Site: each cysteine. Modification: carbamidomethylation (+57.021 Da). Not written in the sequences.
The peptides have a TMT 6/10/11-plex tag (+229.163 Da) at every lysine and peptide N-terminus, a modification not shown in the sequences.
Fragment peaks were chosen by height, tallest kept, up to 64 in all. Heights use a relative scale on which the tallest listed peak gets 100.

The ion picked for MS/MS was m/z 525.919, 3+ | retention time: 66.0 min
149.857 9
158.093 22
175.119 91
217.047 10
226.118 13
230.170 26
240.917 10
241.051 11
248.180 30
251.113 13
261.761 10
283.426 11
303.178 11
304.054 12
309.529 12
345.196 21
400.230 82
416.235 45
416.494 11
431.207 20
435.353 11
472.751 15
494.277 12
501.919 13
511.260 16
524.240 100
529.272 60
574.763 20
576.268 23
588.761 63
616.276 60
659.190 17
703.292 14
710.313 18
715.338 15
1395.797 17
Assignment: DACERADEPQR - firm
Monoisotopic mass: 1574.7310 Da | Share of listed intensity explained: 71% | Cleavages seen: 8 of 10 | Taxon: Homo sapiens
Peak labels:
149.857 9 unassigned
158.093 22 y(1)-NH3
175.119 91 y(1)
217.047 10 unassigned
226.118 13 internal PQ
230.170 26 intact tag
240.917 10 unassigned
241.051 11 unassigned
248.180 30 unassigned
251.113 13 unassigned
261.761 10 unassigned
283.426 11 unassigned
303.178 11 y(2)
304.054 12 unassigned
309.529 12 unassigned
345.196 21 b(1)
400.230 82 y(3)
416.235 45 b(2)
416.494 11 unassigned
431.207 20 b(5) 2+
435.353 11 unassigned
472.751 15 unassigned
494.277 12 unassigned
501.919 13 unassigned
511.260 16 y(4)-H2O
524.240 100 b(7) 2+
529.272 60 y(4)
574.763 20 unassigned
576.268 23 b(3)
588.761 63 b(8) 2+
616.276 60 y(10) 2+
659.190 17 unassigned
703.292 14 unassigned
710.313 18 unassigned
715.338 15 y(6)
1395.797 17 unassigned

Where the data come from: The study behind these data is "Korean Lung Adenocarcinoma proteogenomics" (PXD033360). Sample organism: Homo sapiens. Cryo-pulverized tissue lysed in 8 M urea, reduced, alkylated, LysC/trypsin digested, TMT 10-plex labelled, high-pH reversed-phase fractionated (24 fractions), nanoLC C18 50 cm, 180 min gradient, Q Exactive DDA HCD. Conditions of this sample: material: lung tissue; clinical group: never-smoker lung adenocarcinoma without EGFR or ALK alteration; extract: tryptic peptides, high-pH reversed-phase fraction, global proteome; fraction: 16. Digestion: trypsin. Instrument: Q Exactive, HCD.